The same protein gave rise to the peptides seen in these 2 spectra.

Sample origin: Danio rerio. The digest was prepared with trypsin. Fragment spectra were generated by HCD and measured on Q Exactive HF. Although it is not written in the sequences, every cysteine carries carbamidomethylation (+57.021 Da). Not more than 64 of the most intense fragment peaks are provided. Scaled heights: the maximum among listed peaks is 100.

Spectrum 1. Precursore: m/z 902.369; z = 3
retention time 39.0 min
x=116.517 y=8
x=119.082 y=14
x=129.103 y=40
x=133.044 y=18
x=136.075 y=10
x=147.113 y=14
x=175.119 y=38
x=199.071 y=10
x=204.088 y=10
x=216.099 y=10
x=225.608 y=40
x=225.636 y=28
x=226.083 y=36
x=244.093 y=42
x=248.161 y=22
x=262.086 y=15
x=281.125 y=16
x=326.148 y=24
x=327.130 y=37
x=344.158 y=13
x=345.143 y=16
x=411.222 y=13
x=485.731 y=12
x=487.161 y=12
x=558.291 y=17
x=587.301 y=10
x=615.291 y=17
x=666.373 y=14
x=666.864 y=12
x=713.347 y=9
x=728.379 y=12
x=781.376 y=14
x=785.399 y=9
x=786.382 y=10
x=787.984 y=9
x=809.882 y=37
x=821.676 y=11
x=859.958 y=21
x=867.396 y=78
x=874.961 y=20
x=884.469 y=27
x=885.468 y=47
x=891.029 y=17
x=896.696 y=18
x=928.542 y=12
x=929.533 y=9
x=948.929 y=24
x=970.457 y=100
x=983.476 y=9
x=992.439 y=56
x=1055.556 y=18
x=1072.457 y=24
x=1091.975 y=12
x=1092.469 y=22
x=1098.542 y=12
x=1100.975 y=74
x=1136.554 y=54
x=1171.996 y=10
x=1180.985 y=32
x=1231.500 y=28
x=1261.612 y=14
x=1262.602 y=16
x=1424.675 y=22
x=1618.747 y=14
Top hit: ENTCGCSYN[+0.9840]GHYYKPGEEFYTK [0.99]
Fragment annotation:
y8: 970.46
y14(2+): 867.40
y18(2+): 1100.98
y16(2+): 992.44
b2: 244.09
y1-H2O: 129.10
b3-H2O: 327.13
y13(2+): 809.88
b2-H2O: 226.08
y19(2+): 1180.99
y20(2+): 1231.50
y15(2+): 948.93
y17(2+): 1072.46
y18-NH3(2+): 1092.47
y2: 248.16
y11: 1424.68
imm C(cam): 133.04
prec-NH3(3+): 896.70
y4: 558.29
b3: 345.14
int. TC: 262.09
y12(2+): 781.38
y1: 147.11
y10: 1261.61
y13: 1618.75
y3: 411.22
b4-H2O: 487.16
y8(2+): 485.73
y18-H2O(2+): 1091.98
y9: 1098.54
a2: 216.10
imm Y: 136.08

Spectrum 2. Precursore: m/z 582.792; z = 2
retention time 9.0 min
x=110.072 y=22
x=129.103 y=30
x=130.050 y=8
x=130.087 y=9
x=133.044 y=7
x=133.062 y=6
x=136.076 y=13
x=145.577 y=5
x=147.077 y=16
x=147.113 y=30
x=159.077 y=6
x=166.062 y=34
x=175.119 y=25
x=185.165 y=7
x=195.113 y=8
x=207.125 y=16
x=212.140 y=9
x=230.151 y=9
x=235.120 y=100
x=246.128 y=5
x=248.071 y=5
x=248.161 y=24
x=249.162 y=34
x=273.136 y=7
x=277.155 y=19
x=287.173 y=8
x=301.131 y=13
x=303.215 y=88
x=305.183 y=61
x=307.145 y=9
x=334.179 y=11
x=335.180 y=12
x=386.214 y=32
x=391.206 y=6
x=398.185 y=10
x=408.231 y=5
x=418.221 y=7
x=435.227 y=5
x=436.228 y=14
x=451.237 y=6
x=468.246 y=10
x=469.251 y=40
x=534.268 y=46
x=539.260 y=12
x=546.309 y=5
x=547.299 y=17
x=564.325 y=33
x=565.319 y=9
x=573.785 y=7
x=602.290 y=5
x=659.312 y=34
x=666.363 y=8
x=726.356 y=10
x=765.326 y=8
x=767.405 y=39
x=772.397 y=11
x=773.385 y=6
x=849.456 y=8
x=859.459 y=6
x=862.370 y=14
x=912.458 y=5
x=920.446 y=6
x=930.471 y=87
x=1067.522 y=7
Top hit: PHYTTFDKR [0.99]
Fragment annotation:
b2: 235.12
y2: 303.22
y7: 930.47
y8(2+): 534.27
y6: 767.41
y1: 175.12
imm H: 110.07
y4-H2O: 547.30
a2: 207.13
b7: 862.37
imm Y: 136.08
int. HY: 301.13
b3: 398.19
y4: 565.32
y5: 666.36
prec-H2O(2+): 573.79
y8: 1067.52
int. HY-CO: 273.14
y7-H2O: 912.46

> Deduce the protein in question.
Zonadhesin, like isoform X1 (zanl, A0AC58FX22).